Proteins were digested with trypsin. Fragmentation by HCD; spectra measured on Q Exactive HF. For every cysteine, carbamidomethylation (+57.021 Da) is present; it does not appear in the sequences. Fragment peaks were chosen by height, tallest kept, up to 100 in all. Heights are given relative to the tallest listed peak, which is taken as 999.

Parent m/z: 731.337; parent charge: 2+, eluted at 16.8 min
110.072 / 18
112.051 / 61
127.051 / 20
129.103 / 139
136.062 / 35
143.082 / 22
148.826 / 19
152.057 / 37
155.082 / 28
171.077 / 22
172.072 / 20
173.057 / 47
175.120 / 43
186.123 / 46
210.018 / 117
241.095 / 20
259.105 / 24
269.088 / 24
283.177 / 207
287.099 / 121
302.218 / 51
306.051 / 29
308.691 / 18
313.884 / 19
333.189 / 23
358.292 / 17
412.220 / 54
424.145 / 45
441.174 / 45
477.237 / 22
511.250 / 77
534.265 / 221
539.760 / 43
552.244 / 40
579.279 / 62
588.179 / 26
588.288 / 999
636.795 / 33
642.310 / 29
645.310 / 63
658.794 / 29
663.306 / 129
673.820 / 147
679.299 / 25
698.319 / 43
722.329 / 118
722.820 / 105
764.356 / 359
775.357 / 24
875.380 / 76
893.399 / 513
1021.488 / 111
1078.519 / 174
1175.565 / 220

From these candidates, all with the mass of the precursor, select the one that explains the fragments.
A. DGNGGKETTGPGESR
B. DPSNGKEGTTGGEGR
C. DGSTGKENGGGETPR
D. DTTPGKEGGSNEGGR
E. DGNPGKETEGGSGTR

E fits best. Count the b and y ions that match: 7 for A, 2 for B, 4 for C, 2 for D and 18 for E.

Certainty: 99%
Explained peaks: [(175.12, "y1"), (333.19, "y3"), (534.27, "y6"), (663.31, "y7"), (764.36, "y8"), (893.40, "y9"), (1021.49, "y10"), (511.25, "y10^2+"), (1078.52, "y11"), (539.76, "y11^2+"), (1175.57, "y12"), (588.29, "y12^2+"), (645.31, "y13^2+"), (673.82, "y14^2+"), (173.06, "b2"), (287.10, "b3"), (441.17, "b5"), (698.32, "b7"), (875.38, "y9-H2O"), (579.28, "y12-H2O^2+"), (636.80, "y13-NH3^2+"), (269.09, "b3-H2O"), (424.15, "b5-NH3"), (552.24, "b6-NH3"), (259.11, "a3"), (722.33, "precursor-H2O^2+"), (722.82, "precursor-NH3^2+"), (155.08, "PG internal"), (172.07, "GN internal"), (186.12, "GK internal"), (283.18, "PGK internal"), (412.22, "PGKE internal"), (642.31, "PGKETE internal")]